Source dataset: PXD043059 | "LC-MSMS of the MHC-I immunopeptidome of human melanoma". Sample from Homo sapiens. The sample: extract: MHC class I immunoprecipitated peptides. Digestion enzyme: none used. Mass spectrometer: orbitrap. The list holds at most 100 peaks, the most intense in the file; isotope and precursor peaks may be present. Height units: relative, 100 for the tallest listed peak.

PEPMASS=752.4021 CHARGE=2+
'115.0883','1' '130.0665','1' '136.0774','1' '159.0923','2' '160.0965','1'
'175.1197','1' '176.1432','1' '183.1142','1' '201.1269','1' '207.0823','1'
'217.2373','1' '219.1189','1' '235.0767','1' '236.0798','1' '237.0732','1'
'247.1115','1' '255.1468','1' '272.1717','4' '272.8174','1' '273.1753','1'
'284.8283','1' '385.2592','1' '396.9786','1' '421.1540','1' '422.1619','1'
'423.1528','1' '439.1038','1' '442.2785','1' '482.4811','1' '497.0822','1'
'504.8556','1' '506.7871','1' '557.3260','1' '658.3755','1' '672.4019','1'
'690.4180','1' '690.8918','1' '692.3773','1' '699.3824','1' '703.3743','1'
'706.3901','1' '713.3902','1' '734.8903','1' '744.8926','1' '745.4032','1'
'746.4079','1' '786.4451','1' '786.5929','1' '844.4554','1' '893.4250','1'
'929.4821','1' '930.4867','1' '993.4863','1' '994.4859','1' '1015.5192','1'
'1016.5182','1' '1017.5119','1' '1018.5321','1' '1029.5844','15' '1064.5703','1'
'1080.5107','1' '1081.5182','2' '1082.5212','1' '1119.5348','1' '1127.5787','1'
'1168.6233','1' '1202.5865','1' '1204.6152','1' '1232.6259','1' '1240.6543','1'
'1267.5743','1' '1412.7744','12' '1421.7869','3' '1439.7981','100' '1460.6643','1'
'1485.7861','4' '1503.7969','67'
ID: M[+15.9949]VIDSRNSSILPR
Conf.: fairly confident, 90%
Modifications: oxidation on M1 | Backbone bonds with an ion: 7 of 12 | Protein's organism: Homo sapiens | Precursor neutral mass: 1502.790 Da | Residues whose order the peaks leave open: M1-V2, I3-D4, S5-R6, S8-I10
Matched peaks:
m/z 175.1197: y1
m/z 272.1717: y2
m/z 385.2592: y3
m/z 672.4019: y6
m/z 786.4451: y7
m/z 1029.5844: y9
m/z 247.1115: b2
m/z 1119.5348: b10
m/z 1232.6259: b11
m/z 255.1468: y2-NH3
m/z 506.7871: y9-NH3++
m/z 1127.5787: y10-NH3
m/z 1240.6543: y11-NH3
m/z 183.1142: b2-CH4SO
m/z 219.1189: a2
m/z 1503.7969: prec
m/z 273.1753: y2 M+1